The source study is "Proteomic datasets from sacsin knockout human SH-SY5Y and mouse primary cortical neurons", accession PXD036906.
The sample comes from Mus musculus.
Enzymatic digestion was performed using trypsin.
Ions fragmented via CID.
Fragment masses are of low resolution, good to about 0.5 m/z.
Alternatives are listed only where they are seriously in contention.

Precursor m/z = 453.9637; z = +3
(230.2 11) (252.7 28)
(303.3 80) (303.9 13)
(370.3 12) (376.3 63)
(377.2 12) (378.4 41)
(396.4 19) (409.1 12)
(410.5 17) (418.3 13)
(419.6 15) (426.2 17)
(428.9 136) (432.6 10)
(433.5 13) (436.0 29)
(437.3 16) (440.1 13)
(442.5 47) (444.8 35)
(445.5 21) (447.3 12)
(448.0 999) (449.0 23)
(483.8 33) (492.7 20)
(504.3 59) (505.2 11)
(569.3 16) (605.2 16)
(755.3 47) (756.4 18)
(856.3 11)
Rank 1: (tmt)-LLLWTQK(tmt) - 95%
PTMs: a TMT 6/10/11-plex tag on the N-terminus and a TMT 6/10/11-plex tag on K7
Calculated mass: 1358.8692 Da
Precursor error: +0.1 ppm
Share of listed intensity explained: 79%
Bond coverage: 3 of 6
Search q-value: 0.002
Protein: Microtubule-actin cross-linking factor 1, isoforms 1/2/3/4 (Macf1, Q9QXZ0)
Location: 200-206
Protein's organism: Mus musculus
Precursor neutral mass: 1358.869 Da
Order not shown by the fragments: L1-W4
Identified fragments:
(230.2 11)(none) (252.7 28)(y2²⁺)
(303.3 80)(y3²⁺) (303.9 13)(none)
(370.3 12)(none) (376.3 63)(y1)
(377.2 12)(y1 M+1) (378.4 41)(b4²⁺)
(396.4 19)(none) (409.1 12)(none)
(410.5 17)(none) (418.3 13)(none)
(419.6 15)(none) (426.2 17)(none)
(428.9 136)(b5²⁺) (432.6 10)(none)
(433.5 13)(none) (436.0 29)(none)
(437.3 16)(none) (440.1 13)(none)
(442.5 47)(none) (444.8 35)(none)
(445.5 21)(none) (447.3 12)(none)
(448.0 999)(p-H2O³⁺) (449.0 23)(none)
(483.8 33)(b6-H2O²⁺) (492.7 20)(none)
(504.3 59)(y2) (505.2 11)(y2 M+1)
(569.3 16)(none) (605.2 16)(none)
(755.3 47)(b4) (756.4 18)(b4 M+1)
(856.3 11)(none)